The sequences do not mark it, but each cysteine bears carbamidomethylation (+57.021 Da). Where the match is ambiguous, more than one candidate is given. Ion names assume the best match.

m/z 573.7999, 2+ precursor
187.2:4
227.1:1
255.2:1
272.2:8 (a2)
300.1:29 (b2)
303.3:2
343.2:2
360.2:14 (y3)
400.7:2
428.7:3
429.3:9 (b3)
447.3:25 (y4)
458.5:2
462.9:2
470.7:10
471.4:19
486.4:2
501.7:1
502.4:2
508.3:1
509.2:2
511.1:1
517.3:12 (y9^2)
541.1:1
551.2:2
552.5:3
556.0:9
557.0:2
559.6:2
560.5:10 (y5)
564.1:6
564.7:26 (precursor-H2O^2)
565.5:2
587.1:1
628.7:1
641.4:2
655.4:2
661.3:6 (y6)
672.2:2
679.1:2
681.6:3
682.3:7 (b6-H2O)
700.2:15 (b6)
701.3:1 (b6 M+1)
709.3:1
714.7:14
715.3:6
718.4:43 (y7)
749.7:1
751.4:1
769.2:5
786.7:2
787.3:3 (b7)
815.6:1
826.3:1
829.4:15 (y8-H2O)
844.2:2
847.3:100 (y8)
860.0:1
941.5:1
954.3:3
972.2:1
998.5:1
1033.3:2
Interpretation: IWEGTLSGQR
How sure: 99%
Alternative assignments: n/a
Modified residues: none
Precursor error: +2.0 ppm
Explained intensity: 70%
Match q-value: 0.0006
Precursor neutral mass: 1145.585 Da
Residues whose order the peaks leave open: G8-R10

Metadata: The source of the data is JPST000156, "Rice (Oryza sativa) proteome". organism=Oryza sativa. Sample details: material: undifferentiated cultured cells; extract: tryptic digest; fraction: IEF fraction 4. The peptides result from digestion with trypsin. For these measurements the instrument was LTQ Orbitrap. The fragment scans are low resolution (about ±0.5 m/z).